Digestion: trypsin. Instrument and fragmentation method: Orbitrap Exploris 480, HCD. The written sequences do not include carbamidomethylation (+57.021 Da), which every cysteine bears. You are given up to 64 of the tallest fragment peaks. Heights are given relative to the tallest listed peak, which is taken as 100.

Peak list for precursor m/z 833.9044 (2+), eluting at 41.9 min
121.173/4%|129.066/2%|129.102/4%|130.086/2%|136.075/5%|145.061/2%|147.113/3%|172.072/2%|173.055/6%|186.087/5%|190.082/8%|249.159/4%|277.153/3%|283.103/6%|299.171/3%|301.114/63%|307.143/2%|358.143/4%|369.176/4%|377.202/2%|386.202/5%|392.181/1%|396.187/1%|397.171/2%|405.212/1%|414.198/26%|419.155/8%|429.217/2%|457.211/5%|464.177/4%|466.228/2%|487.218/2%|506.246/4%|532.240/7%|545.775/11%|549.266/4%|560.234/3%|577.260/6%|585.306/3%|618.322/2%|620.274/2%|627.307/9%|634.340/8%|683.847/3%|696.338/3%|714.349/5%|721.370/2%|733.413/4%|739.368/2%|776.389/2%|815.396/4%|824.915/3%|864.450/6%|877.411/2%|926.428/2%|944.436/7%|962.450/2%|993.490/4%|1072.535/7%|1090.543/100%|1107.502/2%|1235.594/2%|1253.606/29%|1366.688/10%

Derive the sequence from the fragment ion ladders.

The precursor has m/z 833.9044 and charge 2+, which gives a neutral mass of 1665.794 Da.

y-ion ladder, read starting at the C-terminus, from H2O plus a proton (19.018):
y1 147.113: +128.095 = K
y3 377.202: +230.089 = possibly E + T, or M + V
y4 506.246: +129.044 = E
y5 634.340: +128.094 = K
y6 733.413: +99.073 = V
y7 864.450: +131.037 = M
y8 993.490: +129.040 = E
y9 1090.543: +97.053 = P
y10 1253.606: +163.063 = Y
y11 1366.688: +113.082 = L/I
What remains between the final y ion and the whole peptide (MH+)? 300.11 = possibly H + Y, or N + W

From a start of one proton (1.007), the b ions read from the N-terminal end:
b2 173.055: +172.048 = possibly D + G
b3 301.114: +128.059 = Q
b4 414.198: +113.084 = L/I
b5 577.260: +163.062 = Y

These steps get as far as [gap 172.048]QLYPEMVKE[gap 230.089]K, leaving the gaps open. I and L are not distinguished.

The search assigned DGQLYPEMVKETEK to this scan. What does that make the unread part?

172.048 Da is DG, whose residues add up to 172.048.
230.089 Da is TE, whose residues add up to 230.090.
Calculated mass 1665.792 Da; observed 1665.794 Da.

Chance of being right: 0.99
Ion assignments:
y1-H2O 129.10
y1-NH3 130.09
immonium Y 136.08
a2 145.06
y1 147.11
b2 173.06
int(GQ) 186.09
int(LY-CO) 249.16
int(LY) 277.15
b3-H2O 283.10
int(GQL) 299.17
b3 301.11
int(PEM) 358.14
y3 377.20
a4 386.20
b4-H2O 396.19
b4-NH3 397.17
int(QLY) 405.21
b4 414.20
int(PEMV) 457.21
y4 506.25
y9++ 545.78
a5 549.27
b5-NH3 560.23
b5 577.26
int(PEMVK) 585.31
y10++ 627.31
y5 634.34
y11++ 683.85
int(PEMVKE) 714.35
y6 733.41
y12-NH3++ 739.37
y13++ 776.39
y7 864.45
y8 993.49
y9-H2O 1072.54
y9 1090.54
y10-H2O 1235.59
y10 1253.61
y11 1366.69